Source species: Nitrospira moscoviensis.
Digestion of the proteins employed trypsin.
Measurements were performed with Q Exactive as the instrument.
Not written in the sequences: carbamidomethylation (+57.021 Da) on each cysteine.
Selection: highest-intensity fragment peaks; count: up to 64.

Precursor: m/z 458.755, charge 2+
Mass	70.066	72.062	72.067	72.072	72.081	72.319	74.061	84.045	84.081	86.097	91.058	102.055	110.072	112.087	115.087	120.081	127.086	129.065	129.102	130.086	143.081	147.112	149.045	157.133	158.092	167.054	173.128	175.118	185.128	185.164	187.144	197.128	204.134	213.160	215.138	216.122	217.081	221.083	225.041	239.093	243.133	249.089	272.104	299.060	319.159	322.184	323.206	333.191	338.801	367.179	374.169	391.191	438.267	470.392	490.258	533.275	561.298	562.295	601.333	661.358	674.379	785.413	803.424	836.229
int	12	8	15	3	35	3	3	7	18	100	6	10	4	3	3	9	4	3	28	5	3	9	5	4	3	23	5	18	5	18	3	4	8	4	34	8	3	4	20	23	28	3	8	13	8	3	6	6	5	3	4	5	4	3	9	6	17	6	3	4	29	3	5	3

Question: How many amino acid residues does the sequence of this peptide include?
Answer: 8 residues long.

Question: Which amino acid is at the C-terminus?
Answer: Residue: arginine (R).

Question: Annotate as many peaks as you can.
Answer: y1 +R at 175.118, y3 +SE at 391.191, y4 +V at 490.258, y5 +A at 561.298, y6 +L at 674.379, y7 +E at 803.424, b2 +LE at 243.133, y1-NH3 at 158.092, y3-NH3 at 374.169, y7-H2O at 785.413, a2 at 215.138, internal LA-CO at 157.133, internal LA at 185.128, internal SE at 217.081, imm V at 72.081, imm E-H2O at 84.045, imm L/I at 86.097, imm E at 102.055, imm R-NH3 at 112.087

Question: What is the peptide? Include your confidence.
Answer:
#1 LELAVSER (prob. 99%)